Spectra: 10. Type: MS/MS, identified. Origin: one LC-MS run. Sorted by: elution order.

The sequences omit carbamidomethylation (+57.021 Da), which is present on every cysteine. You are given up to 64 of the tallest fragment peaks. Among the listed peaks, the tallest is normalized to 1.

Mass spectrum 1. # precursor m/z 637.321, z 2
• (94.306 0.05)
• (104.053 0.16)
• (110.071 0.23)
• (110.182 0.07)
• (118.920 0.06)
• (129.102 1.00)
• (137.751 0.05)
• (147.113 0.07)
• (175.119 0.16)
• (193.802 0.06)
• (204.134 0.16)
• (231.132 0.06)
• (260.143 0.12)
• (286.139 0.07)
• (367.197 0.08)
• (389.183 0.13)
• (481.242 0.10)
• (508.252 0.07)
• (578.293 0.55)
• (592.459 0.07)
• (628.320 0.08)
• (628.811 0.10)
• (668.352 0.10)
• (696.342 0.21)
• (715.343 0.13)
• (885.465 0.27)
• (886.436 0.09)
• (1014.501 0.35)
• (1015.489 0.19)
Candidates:
  MKEGIHPNYGK | 99%
Intensity explained: 79%; Residues whose order the peaks leave open: M1-K2, G4-I5
Identified fragments:
* 147.113 = y1
* 204.134 = y2
* 367.197 = y3
* 481.242 = y4
* 578.293 = y5
* 715.343 = y6
* 885.465 = y8
* 1014.501 = y9
* 260.143 = b2
* 389.183 = b3
* 696.342 = b6
* 129.102 = y1-H2O
* 668.352 = a6
* 628.320 = prec-H2O^2
* 628.811 = prec-NH3^2
* 104.053 = M immonium
* 110.071 = H immonium

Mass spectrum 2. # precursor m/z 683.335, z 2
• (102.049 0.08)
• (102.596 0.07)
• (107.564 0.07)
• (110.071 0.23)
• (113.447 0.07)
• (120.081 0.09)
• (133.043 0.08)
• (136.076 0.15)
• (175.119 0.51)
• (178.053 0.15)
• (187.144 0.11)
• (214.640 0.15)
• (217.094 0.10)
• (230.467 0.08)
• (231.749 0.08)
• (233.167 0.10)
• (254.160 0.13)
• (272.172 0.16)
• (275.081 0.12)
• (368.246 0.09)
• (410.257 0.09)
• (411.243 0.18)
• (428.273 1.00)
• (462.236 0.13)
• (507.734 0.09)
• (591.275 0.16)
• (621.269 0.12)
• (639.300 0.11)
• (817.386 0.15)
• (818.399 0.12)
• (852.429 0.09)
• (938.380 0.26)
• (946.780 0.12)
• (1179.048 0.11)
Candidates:
  YGIQEMTDPRR | 90%
Intensity explained: 49%; Residues whose order the peaks leave open: Y1-Q4, M6-D8, P9-R10
Identified fragments:
* 175.119 = y1
* 428.273 = y3
* 462.236 = b4
* 591.275 = b5
* 938.380 = b8
* 411.243 = y3-NH3
* 507.734 = y8-H2O^2
* 254.160 = internal PR
* 136.076 = Y immonium

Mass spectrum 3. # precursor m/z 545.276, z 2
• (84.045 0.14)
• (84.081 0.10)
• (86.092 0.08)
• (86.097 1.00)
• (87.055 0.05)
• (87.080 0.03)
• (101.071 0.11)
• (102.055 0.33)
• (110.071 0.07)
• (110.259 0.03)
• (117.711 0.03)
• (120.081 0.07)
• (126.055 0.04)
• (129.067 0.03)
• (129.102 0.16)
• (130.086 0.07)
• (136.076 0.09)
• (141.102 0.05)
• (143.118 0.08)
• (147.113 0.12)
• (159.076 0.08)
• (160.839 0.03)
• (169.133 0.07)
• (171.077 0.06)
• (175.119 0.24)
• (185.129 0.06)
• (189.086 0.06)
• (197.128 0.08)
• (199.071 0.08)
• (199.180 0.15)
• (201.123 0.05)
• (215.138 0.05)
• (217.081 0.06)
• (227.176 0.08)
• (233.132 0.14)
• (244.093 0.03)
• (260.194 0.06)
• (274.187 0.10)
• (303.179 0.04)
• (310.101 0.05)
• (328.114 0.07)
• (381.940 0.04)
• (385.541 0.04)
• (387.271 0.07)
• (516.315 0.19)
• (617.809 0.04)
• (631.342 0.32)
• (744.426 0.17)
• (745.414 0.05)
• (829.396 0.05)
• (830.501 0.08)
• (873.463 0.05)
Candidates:
  ESELDEIVR | 99%
Intensity explained: 53%; Residues whose order the peaks leave open: E1-S2
Identified fragments:
* 175.119 = y1
* 274.187 = y2
* 387.271 = y3
* 516.315 = y4
* 631.342 = y5
* 744.426 = y6
* 873.463 = y7
* 217.081 = b2
* 199.071 = b2-H2O
* 328.114 = b3-H2O
* 102.055 = a1
* 189.086 = a2
* 84.045 = E-H2O immonium
* 86.097 = L/I immonium

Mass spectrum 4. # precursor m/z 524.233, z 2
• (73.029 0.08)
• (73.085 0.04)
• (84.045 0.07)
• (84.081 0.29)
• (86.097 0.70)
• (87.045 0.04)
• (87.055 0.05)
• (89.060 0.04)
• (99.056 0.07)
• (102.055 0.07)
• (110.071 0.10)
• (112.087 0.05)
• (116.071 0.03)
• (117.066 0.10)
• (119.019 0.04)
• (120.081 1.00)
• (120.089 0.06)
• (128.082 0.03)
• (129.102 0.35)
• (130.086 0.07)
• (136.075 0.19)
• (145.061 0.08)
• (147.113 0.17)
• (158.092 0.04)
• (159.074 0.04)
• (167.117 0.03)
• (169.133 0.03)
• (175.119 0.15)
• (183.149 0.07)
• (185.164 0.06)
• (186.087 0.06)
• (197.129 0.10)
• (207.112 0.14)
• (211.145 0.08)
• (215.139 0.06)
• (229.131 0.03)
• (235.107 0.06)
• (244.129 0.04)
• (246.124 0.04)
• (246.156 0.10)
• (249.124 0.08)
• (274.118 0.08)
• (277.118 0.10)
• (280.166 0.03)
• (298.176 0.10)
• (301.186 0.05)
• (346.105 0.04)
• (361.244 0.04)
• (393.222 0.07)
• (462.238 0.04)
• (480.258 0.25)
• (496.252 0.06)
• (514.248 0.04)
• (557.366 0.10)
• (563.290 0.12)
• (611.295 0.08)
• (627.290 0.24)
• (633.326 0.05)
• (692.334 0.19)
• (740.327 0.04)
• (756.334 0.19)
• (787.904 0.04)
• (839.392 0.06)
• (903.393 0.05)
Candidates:
  GSFEM[Oxidation]SFAR | 99%
Intensity explained: 41%; Residues whose order the peaks leave open: G1-S2
Identified fragments:
* 175.119 = y1
* 246.156 = y2
* 393.222 = y3
* 480.258 = y4
* 627.290 = y5
* 756.334 = y6
* 903.393 = y7
* 145.061 = b2
* 158.092 = y1-NH3
* 229.131 = y2-NH3
* 563.290 = y5-CH4SO
* 692.334 = y6-CH4SO
* 274.118 = b3-H2O
* 117.066 = a2
* 84.045 = E-H2O immonium
* 102.055 = E immonium
* 112.087 = R-NH3 immonium
* 120.081 = F immonium

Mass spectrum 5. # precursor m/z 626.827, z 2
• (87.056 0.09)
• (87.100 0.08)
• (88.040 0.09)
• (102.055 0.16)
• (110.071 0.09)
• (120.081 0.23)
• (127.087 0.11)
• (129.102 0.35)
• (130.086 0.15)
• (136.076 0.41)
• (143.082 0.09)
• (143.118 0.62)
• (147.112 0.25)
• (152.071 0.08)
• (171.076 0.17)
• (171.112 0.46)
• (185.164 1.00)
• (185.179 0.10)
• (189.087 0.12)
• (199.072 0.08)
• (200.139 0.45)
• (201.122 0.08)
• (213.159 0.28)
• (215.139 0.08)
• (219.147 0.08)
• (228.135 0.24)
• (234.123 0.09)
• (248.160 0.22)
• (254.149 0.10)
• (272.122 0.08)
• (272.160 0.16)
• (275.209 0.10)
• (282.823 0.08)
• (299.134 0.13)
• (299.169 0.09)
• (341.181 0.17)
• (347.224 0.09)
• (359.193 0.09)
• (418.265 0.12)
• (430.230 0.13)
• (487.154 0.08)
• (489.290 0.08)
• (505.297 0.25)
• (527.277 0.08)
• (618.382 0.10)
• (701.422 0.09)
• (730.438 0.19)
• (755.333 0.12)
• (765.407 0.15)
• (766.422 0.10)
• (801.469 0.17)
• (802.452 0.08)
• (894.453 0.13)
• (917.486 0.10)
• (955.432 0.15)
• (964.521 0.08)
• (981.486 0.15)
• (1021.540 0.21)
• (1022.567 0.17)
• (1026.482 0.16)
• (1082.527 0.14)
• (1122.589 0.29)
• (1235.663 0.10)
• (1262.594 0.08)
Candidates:
  GLTSEM[Oxidation]ISAVTK | 99%
Intensity explained: 37%; Residues whose order the peaks leave open: G1-L2
Identified fragments:
* 147.112 = y1
* 248.160 = y2
* 347.224 = y3
* 418.265 = y4
* 505.297 = y5
* 618.382 = y6
* 765.407 = y7
* 894.453 = y8
* 981.486 = y9
* 1082.527 = y10
* 171.112 = b2
* 272.160 = b3
* 359.193 = b4
* 129.102 = y1-H2O
* 130.086 = y1-NH3
* 701.422 = y7-CH4SO
* 917.486 = y9-CH4SO
* 254.149 = b3-H2O
* 341.181 = b4-H2O
* 143.118 = a2
* 102.055 = E immonium

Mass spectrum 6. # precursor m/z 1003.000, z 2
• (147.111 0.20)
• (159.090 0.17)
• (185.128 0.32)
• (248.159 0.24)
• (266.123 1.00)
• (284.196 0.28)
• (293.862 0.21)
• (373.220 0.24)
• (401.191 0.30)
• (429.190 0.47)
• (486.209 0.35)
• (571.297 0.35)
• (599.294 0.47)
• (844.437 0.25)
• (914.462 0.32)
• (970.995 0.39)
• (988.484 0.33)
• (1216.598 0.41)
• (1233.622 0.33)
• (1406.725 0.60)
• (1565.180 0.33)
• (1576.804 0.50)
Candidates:
  AGHYGIGAFNINNLEWTK | 90%
Intensity explained: 58%; Residues whose order the peaks leave open: A1-H3, G7-W16
Identified fragments:
* 147.111 = y1
* 248.159 = y2
* 1406.725 = y12
* 1576.804 = y14
* 266.123 = b3
* 429.190 = b4
* 486.209 = b5
* 599.294 = b6
* 401.191 = a4
* 571.297 = a6
* 159.090 = W immonium

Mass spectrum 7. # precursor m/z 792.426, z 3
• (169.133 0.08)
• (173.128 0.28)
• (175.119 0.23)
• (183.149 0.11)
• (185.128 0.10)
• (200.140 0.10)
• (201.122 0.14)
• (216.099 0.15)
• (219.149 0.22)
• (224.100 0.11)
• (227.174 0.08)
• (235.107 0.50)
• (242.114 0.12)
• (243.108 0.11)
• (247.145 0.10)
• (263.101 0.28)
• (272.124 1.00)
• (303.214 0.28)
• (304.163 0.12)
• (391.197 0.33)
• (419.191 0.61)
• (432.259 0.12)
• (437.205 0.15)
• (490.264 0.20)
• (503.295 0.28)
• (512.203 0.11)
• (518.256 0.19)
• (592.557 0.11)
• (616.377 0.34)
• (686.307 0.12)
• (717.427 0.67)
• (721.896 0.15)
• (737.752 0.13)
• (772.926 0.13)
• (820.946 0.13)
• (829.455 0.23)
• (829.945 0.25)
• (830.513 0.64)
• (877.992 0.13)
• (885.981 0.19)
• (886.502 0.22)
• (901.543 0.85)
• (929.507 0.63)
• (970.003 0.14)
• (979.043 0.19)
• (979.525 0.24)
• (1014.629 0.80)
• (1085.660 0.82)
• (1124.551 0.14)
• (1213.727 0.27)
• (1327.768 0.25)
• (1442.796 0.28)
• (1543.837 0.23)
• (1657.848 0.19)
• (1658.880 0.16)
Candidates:
  GVDFVSINTDNQALALTLAEKR | 99%
Intensity explained: 80%; Residues whose order the peaks leave open: G1-D3
Identified fragments:
* 175.119 = y1
* 303.214 = y2
* 432.259 = y3
* 503.295 = y4
* 616.377 = y5
* 717.427 = y6
* 830.513 = y7
* 901.543 = y8
* 1014.629 = y9
* 1085.660 = y10
* 1213.727 = y11
* 1327.768 = y12
* 1442.796 = y13
* 721.896 = y13^2
* 1543.837 = y14
* 829.455 = y15^2
* 885.981 = y16^2
* 929.507 = y17^2
* 979.043 = y18^2
* 272.124 = b3
* 419.191 = b4
* 518.256 = b5
* 820.946 = y15-NH3^2
* 391.197 = a4
* 490.264 = a5
* 173.128 = internal SI-CO
* 185.128 = internal AL
* 201.122 = internal SI
* 216.099 = internal NT
* 219.149 = internal FV-CO
* 235.107 = internal DF-CO
* 243.108 = internal NQ
* 247.145 = internal FV
* 263.101 = internal DF

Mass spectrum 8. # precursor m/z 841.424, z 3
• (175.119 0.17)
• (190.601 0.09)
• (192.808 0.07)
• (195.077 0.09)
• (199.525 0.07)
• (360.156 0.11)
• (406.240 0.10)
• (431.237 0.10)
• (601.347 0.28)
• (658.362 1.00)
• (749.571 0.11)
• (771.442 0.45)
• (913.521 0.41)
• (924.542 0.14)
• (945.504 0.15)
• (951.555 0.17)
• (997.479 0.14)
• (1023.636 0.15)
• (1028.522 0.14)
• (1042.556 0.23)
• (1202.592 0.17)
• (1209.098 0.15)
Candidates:
  GKETLAAEDISAM[Oxidation]FEAAIGGIQQR | 90%
Intensity explained: 65%; Residues whose order the peaks leave open: G1-L5, A6-I10, S11-F14, G20-I21
Identified fragments:
* 175.119 = y1
* 431.237 = y3
* 601.347 = y5
* 658.362 = y6
* 771.442 = y7
* 913.521 = y9
* 1042.556 = y10
* 997.479 = y19^2
* 1028.522 = b10

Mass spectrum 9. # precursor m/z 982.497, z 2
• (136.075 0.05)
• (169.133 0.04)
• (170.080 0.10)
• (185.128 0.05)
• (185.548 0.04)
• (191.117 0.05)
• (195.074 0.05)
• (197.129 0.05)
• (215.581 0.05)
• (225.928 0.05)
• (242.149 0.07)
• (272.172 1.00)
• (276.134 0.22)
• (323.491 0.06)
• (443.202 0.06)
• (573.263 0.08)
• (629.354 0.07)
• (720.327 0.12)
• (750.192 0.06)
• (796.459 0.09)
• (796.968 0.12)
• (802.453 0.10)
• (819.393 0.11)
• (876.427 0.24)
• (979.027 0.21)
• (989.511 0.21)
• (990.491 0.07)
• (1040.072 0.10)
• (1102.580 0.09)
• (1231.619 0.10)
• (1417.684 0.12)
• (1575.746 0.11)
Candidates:
  AFGLGTDAEILGVFGEDPR | 99%
Intensity explained: 62%; Residues whose order the peaks leave open: A1-G3, G5-T6, D7-A8, G15-D17, P18-R19
Identified fragments:
* 272.172 = y2
* 573.263 = y5
* 720.327 = y6
* 819.393 = y7
* 876.427 = y8
* 989.511 = y9
* 1102.580 = y10
* 1231.619 = y11
* 1417.684 = y13
* 1575.746 = y15
* 276.134 = b3
* 191.117 = a2

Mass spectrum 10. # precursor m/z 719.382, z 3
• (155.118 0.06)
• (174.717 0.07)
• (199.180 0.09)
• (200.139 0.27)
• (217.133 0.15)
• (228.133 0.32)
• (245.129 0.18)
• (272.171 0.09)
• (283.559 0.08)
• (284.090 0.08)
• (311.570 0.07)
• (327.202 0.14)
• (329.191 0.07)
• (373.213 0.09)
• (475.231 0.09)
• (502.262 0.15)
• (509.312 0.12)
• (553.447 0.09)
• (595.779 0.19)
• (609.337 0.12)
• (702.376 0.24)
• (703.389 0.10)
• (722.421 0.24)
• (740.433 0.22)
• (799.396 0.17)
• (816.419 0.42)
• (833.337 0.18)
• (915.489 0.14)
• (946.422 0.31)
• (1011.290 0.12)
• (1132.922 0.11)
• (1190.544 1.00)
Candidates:
  QVISVAAALIPFLENDDANR | 90%
Intensity explained: 59%; Residues whose order the peaks leave open: Q1-V2, I3-A8, P11-F12, E14-D16, D17-R20
Identified fragments:
* 475.231 = y4
* 833.337 = y7
* 946.422 = y8
* 1190.544 = y10
* 595.779 = y10^2
* 228.133 = b2
* 740.433 = b8
* 509.312 = b5-H2O
* 722.421 = b8-H2O
* 200.139 = a2
* 217.133 = internal PF-CO
* 245.129 = internal PF
* 327.202 = internal AAAL

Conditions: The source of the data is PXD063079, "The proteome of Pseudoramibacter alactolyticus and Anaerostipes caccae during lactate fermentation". The study's record names Anaerostipes caccae and Pseudoramibacter alactolyticus. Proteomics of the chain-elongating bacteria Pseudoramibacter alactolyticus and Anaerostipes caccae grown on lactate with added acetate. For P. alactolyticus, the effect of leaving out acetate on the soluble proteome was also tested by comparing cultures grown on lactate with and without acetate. Sample details: material: cells; time: mid-exponential phase. Digested with trypsin. Mass spectrometer Q Exactive, fragmentation HCD.